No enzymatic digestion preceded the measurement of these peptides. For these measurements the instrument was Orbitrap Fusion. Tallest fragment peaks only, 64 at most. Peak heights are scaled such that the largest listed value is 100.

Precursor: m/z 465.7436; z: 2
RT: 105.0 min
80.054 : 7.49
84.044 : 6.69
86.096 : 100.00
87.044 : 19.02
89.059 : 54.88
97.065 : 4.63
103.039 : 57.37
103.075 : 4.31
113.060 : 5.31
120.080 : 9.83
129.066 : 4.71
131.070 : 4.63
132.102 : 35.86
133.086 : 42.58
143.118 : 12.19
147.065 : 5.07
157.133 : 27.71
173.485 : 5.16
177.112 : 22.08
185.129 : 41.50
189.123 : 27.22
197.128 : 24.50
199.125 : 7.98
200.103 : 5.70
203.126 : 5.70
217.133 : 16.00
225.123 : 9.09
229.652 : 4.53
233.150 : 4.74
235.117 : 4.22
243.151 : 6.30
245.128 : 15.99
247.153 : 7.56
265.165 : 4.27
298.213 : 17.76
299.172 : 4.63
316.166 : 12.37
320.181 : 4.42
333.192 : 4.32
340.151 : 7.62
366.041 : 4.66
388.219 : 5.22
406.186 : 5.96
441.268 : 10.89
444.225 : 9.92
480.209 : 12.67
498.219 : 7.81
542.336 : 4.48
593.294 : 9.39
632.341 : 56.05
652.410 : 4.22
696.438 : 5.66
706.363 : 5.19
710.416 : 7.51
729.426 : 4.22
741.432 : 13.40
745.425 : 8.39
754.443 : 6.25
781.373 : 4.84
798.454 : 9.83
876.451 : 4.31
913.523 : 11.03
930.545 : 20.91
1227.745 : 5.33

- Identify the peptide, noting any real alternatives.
  1. [-17.0265]-QIDGTLSTI (0.99)

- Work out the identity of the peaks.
  84.044 a_1 | 86.096 Imm-L/I | 132.102 y_1 | 197.128 a_2 | 225.123 b_2 | 233.150 y_2 | 320.181 y_3 | 340.151 b_3 | 480.209 b_5-H2O | 498.219 b_5 | 593.294 b_6-H2O | 706.363 y_7 | 781.373 b_8-H2O

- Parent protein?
  Charged multivesicular body protein 4b (CHMP4B, Q9H444), residues 81 to 89 (other genes whose proteins hold it: 2).

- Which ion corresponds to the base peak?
  The peak at m/z 86.096 is assigned to Imm-L/I, which represents the immonium ion of leucine or isoleucine.